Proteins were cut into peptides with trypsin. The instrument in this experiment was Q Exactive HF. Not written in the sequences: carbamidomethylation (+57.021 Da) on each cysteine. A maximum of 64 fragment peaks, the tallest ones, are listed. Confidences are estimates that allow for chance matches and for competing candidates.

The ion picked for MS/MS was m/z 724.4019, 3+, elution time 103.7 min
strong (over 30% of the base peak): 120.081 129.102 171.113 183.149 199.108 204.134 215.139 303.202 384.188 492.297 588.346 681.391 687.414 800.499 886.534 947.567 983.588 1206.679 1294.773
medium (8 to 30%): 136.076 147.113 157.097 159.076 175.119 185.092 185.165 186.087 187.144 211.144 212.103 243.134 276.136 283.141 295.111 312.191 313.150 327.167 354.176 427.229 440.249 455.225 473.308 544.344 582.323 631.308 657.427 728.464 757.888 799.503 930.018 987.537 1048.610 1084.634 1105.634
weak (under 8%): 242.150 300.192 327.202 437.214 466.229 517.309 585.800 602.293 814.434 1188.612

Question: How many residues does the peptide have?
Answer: A total of 22 residues.

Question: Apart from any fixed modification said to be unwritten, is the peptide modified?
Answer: Yes (oxidation on M7).

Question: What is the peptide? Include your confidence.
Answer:
#1 TPNAAFM[+15.9949]KPLTPSAALAAVVGK (0.99)

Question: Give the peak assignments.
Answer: {"immonium F": 120.081, "y1-H2O": 129.102, "y1": 147.113, "internal VG": 157.097, "internal SA": 159.076, "a2": 171.113, "internal PL-CO": 183.149, "internal PS": 185.092, "internal NA": 186.087, "internal LT-CO": 187.144, "b2": 199.108, "y2": 204.134, "internal PL": 211.144, "internal PN": 212.103, "internal LT": 215.139, "internal AAV": 242.150, "internal M[+15.9949]K": 276.136, "internal PNA": 283.141, "internal FM[+15.9949]": 295.111, "y3": 303.202, "internal PLT": 312.191, "b3": 313.150, "internal PSAA": 327.167, "internal AALA": 327.202, "internal PNAA": 354.176, "b4": 384.188, "a5": 427.229, "b5-H2O": 437.214, "internal PSAAL": 440.249, "b5": 455.225, "y5": 473.308, "y11^2+": 492.297, "y6": 544.344, "b11-H2O^2+": 585.800, "b6": 602.293, "y7": 657.427, "y8": 728.464, "b15^2+": 757.888, "y9": 799.503, "b16^2+": 814.434, "y10": 886.534, "y19^2+": 930.018, "y11": 983.588, "y12": 1084.634, "b11": 1188.612, "y14": 1294.773}
Probably co-isolated: IETGTFLVAAAISR (2+), giving y1 175.119, b2 243.134, y5 517.309, y6 588.346, y7 687.414, y8 800.499, y9 947.567, y10 1048.610, y11 1105.634, y12 1206.679